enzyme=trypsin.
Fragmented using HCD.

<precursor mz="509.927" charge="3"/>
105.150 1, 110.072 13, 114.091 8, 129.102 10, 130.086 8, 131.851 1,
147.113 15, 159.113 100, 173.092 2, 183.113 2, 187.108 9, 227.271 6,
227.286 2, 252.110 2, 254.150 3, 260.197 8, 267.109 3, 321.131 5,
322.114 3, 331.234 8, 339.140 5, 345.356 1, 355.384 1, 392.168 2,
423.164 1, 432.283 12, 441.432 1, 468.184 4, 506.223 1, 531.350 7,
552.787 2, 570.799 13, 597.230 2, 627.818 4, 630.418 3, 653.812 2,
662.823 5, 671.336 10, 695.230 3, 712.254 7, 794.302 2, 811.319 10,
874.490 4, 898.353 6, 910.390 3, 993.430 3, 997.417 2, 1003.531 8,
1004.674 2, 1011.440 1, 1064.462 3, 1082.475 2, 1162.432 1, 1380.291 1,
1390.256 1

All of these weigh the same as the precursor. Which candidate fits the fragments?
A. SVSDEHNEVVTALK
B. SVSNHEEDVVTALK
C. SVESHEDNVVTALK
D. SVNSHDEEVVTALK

Answer B: SVSNHEEDVVTALK. Per candidate, the matched b and y ions number 11 for A, 15 for B, 10 for C and 12 for D.

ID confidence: 99%
Marked peaks:
ion	m/z
y1	147.113
y2	260.197
y3	331.234
y4	432.283
y5	531.350
y6	630.418
y8	874.490
y9	1003.531
y10++	570.799
y11++	627.818
y12++	671.336
b2	187.108
b7++	392.168
b8	898.353
b9	997.417
y1-H2O	129.102
y1-NH3	130.086
y12-NH3++	662.823
a2	159.113
internal TA	173.092
internal NH	252.110
internal HE	267.109
internal SNH-H2O	321.131
internal SNH	339.140
internal SNHE	468.184
immonium H	110.072